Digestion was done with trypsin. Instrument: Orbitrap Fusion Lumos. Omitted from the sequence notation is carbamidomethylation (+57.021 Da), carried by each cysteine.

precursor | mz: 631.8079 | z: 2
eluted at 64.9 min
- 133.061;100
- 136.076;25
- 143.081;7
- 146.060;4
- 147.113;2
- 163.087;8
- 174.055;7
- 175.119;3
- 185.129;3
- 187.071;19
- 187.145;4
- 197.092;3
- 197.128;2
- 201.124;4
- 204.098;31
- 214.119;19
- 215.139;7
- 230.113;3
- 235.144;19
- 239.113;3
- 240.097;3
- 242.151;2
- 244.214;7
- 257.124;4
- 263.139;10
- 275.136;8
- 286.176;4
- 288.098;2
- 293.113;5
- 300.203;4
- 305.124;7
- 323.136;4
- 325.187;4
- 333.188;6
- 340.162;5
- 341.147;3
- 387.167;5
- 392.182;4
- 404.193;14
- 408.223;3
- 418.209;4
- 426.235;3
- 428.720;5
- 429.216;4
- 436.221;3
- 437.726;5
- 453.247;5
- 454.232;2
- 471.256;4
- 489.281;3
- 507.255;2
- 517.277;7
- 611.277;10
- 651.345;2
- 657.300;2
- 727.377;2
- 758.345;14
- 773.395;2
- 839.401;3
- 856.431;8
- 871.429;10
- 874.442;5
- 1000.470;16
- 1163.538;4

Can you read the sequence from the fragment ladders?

Precursor record: m/z 631.8079 | charge 2+ | neutral mass 1261.601 Da.

From the C-terminus, the y series, with water plus one proton (19.018) as its origin:
y1 175.119: +156.101 = R
y3 333.188: +158.069 = a gap consistent with A + S, or G + T
y5 611.277: +278.089 = a gap consistent with D + Y, or F + M, or M + M(+15.99)
y6 758.345: +147.068 = F
y7 871.429: +113.084 = L/I
y8 1000.470: +129.041 = E
y9 1163.538: +163.068 = Y
Subtracting the last y ion from MH+: 99.07 = V

b series | from N-terminus | start H+ (1.007):
b2 263.139: +262.132 = a gap consistent with V + Y
b3 392.182: +129.043 = E

That gives VYELF<gap 278.089><gap 158.069>R; these steps do not settle the rest. Each L may be isoleucine.

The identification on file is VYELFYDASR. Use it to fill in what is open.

278.089 Da is YD, whose residues add up to 278.090.
158.069 Da is AS, whose residues add up to 158.069.
Whole peptide: calculated 1261.598 Da, measured 1261.601.

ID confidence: very high
Fragment matches: imm. Y at 136.08; y1+ at 175.12; a2+ at 235.14; b2+ at 263.14; y3+ at 333.19; b3+ at 392.18; y7++ at 436.22; y5+ at 611.28; y6+ at 758.35; y7+ at 871.43; y8+ at 1000.47; y9+ at 1163.54